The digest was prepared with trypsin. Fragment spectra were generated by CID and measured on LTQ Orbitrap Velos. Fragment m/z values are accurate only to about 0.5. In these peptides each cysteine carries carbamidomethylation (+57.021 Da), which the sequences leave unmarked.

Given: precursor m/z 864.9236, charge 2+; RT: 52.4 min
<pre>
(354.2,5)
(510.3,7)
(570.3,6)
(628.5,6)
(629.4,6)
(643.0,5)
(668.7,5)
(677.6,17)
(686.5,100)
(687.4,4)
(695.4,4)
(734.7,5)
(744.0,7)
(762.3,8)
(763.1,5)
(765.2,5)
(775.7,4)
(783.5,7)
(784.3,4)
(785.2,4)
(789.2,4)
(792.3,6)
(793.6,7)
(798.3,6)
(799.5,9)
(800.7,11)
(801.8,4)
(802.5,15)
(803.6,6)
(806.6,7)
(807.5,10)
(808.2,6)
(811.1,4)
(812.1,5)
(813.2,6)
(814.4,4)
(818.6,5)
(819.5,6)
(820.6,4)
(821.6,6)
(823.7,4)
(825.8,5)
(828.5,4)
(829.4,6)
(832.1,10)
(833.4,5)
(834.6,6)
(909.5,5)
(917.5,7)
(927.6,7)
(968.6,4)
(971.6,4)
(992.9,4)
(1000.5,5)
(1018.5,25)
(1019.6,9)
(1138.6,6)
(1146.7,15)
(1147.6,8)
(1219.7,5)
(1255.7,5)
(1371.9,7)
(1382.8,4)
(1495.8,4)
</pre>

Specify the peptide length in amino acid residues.
A total of 14 residues.

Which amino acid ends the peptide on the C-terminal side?
K, that is, lysine.

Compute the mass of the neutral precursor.
1727.833 Da, i.e. (m/z − 1.00728) × 2.

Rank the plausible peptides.
#1 ELDPQKTDYEYISK (prob. 99%)

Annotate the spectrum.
{"510.3": "y4+", "802.5": "y6+", "917.5": "y7+", "1018.5": "y8+", "1146.7": "y9+", "1371.9": "y11+", "686.5": "y11++", "744.0": "y12++", "800.7": "y13++", "927.6": "b8+", "1219.7": "b10+", "1382.8": "b11+", "1495.8": "b12+", "1000.5": "y8-H2O+", "677.6": "y11-H2O++", "909.5": "b8-H2O+", "803.6": "y6+ isotope", "1019.6": "y8+ isotope", "1147.6": "y9+ isotope"}

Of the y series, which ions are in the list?
y4, y6, y7, y8, y9, y11, y12 and y13.

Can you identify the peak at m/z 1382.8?
m/z 1382.8 represents b11+, namely the first 11 residues (ELDPQKTDYEY), charge 1+.